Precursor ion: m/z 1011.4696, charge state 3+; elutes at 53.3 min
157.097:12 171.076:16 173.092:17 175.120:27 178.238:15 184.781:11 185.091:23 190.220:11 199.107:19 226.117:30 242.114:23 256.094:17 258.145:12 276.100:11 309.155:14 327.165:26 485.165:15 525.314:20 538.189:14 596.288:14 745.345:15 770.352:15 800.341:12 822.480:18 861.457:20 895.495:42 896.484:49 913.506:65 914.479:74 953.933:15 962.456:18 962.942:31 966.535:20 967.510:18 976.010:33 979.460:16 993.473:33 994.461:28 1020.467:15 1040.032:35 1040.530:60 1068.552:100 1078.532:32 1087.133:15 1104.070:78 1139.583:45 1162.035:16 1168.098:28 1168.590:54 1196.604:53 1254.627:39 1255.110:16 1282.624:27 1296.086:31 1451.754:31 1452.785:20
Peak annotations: {"175.12": "y1", "525.31": "y5", "822.48": "y8", "966.54": "y10", "1451.75": "y15", "861.46": "y18^2", "976.01": "y21^2", "1040.03": "y23^2", "1068.55": "y24^2", "1104.07": "y25^2", "1139.58": "y26^2", "1168.10": "y27^2", "1196.60": "y28^2", "1282.62": "y30^2", "173.09": "b2", "242.11": "b3-H3PO4", "1162.04": "b28-H3PO4^2", "258.15": "int(SVA)", "1040.53": "y23^2 iso1", "1168.59": "y27^2 iso1"}
Likeliest peptide: TAS(+79.97)EGDGGAAGGAGTAGGRPMSVAGSPLSPGPVR
Confidence: strong
Mods: phosphorylation on S3
Error: +1.7 ppm
Bonds covered: 15 of 33
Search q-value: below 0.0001
Source protein: Insulin receptor substrate 2 (Irs2, P81122)
Species: Mus musculus
Measured neutral mass: 3031.387 Da
Order not shown by the fragments: T1-A2, S3-E4, G5-D6, G12-A13, G14-A16, G17-R19, P20-A24, G25-S26, P27-S29, P30-V33

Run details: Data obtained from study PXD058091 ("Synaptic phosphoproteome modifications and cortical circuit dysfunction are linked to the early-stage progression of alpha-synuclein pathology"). Organism(s): Mus musculus. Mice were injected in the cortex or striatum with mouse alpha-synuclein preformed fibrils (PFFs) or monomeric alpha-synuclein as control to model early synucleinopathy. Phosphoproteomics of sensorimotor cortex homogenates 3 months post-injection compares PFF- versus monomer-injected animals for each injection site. The sample: strain: C57; material: sensorimotor cortex homogenate; treatment: alpha-synuclein preformed fibrils; time: 3 months post-injection; extract: phosphopeptide enrichment (PolyMAC). The enzyme used for digestion was trypsin. Precursors were fragmented using HCD; instrument: Orbitrap Fusion Lumos.